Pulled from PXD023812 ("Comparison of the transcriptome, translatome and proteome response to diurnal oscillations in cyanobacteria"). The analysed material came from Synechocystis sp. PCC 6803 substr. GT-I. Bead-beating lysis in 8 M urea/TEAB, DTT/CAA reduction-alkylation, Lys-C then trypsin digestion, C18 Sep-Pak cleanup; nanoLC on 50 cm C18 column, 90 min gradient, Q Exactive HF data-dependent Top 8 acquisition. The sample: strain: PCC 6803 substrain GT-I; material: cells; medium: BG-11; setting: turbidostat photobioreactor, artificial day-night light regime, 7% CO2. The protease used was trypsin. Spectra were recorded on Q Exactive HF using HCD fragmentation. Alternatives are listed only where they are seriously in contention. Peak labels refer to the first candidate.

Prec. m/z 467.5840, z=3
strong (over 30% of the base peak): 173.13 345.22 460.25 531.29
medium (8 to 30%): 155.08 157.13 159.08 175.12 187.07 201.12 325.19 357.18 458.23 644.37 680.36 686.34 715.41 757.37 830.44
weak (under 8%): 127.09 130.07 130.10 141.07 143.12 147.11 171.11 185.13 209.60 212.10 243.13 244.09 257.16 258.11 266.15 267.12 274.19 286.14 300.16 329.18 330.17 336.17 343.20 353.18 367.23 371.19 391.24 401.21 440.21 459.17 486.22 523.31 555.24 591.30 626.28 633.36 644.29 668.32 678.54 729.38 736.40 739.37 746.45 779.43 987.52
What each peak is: 175.12: y1 +R | 274.19: y2 +V | 345.22: y3 +A | 460.25: y4 +D | 531.29: y5 +A | 266.15: y5(2+) | 644.37: y6 +L | 715.41: y7 +A | 830.44: y8 +N(deam) | 201.12: b2 +SL | 330.17: b3 +E | 401.21: b4 +A | 458.23: b5 +G | 686.34: b7 +IN(deam) | 757.37: b8 +A | 257.16: y2-17 | 440.21: b5-18 | 668.32: b7-18 | 739.37: b8-18 | 173.13: a2 | 729.38: a8 | 143.12: internal-GI-28 | 157.13: internal-AL-28 | 159.08: internal-N(deam)A-28 | 171.11: internal-GI | 185.13: internal-AL | 187.07: internal-N(deam)A | 243.13: internal-LE | 258.11: internal-EAG | 286.14: internal-GIN(deam) | 300.16: internal-IN(deam)A | 357.18: internal-AGIN(deam) | 371.19: internal-LEAG
Match: SLEAGIN(deam)ALADAVR (prob. 0.99)
Modifications: deamidation on N7 | Molecular formula: C59H101N17O22 | Precursor mass error: -0.4 ppm | Intensity explained: 81% | Bonds covered: 12 of 13 | From protein: Chaperonin GroEL 2 (groEL2, P22034) | Residues: 14-27 | Protein's organism: Synechocystis sp. | Residues the ladder does not order: S1-L2